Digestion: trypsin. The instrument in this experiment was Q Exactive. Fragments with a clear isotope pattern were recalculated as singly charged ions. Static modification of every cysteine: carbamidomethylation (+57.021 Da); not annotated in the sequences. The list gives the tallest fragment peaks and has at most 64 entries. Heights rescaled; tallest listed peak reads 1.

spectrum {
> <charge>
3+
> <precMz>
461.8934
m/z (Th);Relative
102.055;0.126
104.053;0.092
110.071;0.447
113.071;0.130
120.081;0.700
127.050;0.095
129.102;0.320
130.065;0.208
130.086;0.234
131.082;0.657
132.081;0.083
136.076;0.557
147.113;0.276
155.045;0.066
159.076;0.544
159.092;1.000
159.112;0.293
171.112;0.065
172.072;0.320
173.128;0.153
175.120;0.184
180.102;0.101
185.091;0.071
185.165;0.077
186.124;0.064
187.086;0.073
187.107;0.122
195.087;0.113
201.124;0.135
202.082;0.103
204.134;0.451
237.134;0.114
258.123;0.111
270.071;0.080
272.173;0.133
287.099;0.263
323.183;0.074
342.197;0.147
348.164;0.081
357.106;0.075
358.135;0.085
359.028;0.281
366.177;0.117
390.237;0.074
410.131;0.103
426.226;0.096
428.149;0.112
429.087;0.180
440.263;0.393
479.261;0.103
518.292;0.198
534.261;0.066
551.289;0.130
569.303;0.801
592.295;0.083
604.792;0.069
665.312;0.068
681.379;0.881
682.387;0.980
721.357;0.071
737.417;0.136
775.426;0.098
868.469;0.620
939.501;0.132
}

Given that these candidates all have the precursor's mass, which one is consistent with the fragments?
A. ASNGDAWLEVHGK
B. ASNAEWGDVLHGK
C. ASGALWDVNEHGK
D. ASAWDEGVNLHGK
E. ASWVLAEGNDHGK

Candidate A, ASNGDAWLEVHGK.

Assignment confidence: 0.99
What each peak is: 159.092 imm. W, 682.387 y6, 569.303 y5, 131.082 a2, 868.469 y7, 159.076 b2, 204.134 y2, 110.071 imm. H, 440.263 y4, 129.102 y1-H2O, 172.072 int(NG), 147.113 y1, 287.099 int(NGD), 130.086 y1-NH3, 939.501 y8, 551.289 y5-H2O, 102.055 imm. E, 187.107 y2-NH3, 366.177 int(EVH), 237.134 int(VH), 195.087 int(HG), 258.123 int(AW), 202.082 int(SN), 479.261 int(LEVH), 426.226 y7-NH3++, 358.135 int(NGDA), 348.164 int(EVH-H2O), 323.183 y3-H2O, 604.792 y11-NH3++, 186.124 y2-H2O